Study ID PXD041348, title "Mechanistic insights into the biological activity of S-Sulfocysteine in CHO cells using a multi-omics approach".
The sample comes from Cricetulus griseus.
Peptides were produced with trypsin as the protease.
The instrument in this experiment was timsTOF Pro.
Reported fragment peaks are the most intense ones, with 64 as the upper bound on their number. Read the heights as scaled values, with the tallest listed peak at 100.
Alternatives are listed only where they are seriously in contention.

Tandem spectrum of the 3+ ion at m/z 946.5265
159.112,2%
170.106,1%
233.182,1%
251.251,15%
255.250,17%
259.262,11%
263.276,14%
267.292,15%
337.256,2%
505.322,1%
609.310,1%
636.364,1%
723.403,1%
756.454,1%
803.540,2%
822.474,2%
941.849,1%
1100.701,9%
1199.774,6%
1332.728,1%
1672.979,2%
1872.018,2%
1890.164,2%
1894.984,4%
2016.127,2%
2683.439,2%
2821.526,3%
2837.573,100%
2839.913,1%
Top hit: [+304.2071]-SLMSVGGTESVNGDVPVTPVK[+304.2071]R
Match confidence: 0.90
Other possibilities: none
Monoisotopic mass: 2836.5614 Da | Share of listed intensity explained: 55% | Bonds covered: 7 of 21 | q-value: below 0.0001 | Protein: RELT-like protein 1 isoform X4 (LOC100773300, A0A9J7J865) | Species: Cricetulus griseus | Observed mass: 2836.558 Da | Stretches of unproven order: S1-L2, G6-D14, P16-T18, P19-R22
Annotation:
b2: 505.322
b3: 636.364
b4: 723.403
y4: 803.540
b5: 822.474
y7: 1100.701
y8: 1199.774
y17: 2016.127
parent: 2837.573